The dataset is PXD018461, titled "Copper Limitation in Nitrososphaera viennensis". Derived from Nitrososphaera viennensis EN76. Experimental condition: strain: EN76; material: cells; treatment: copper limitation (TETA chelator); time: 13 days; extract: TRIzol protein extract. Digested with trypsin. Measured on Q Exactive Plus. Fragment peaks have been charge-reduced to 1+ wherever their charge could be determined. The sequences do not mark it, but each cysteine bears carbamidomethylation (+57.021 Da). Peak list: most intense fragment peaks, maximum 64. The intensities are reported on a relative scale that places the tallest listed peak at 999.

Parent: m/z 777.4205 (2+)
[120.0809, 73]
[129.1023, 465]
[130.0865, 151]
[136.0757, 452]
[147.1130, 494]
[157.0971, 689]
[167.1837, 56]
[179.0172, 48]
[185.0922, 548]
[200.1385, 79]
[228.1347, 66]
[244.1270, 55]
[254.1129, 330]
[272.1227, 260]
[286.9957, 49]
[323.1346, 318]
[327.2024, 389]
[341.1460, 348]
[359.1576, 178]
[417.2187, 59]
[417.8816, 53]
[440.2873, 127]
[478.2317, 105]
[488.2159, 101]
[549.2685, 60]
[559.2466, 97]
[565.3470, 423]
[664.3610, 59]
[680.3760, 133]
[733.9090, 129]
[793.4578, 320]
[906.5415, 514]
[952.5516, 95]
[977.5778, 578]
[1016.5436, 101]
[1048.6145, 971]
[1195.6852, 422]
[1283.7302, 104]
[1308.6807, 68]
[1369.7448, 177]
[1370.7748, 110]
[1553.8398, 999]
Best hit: SPSSFAALIDRYVK, high, 99%
Chemical formula: C71H112N18O21
Monoisotopic mass: 1552.8249 Da
Error: +1.0 ppm
Intensity explained: 82%
Cleavages seen: 11 of 13
From protein: Translation initiation factor 2 subunit beta (eIF-2B, A0A060HU69)
Position in protein: 90-103
Species: Nitrososphaera viennensis
Measured neutral mass: 1552.826 Da
Marked peaks:
147.11  y1 +K
565.35  y4 +RYV
680.38  y5 +D
793.46  y6 +I
906.54  y7 +L
977.58  y8 +A
1048.61  y9 +A
1195.69  y10 +F
1369.74  y12 +SS
733.91  y13++ +P
185.09  b2 +SP
272.12  b3 +S
359.16  b4 +S
129.10  y1-H2O
130.09  y1-NH3
254.11  b3-H2O
341.15  b4-H2O
488.22  b5-H2O
559.25  b6-H2O
157.10  a2
244.13  a3
1553.84  prec
120.08  F immonium
136.08  Y immonium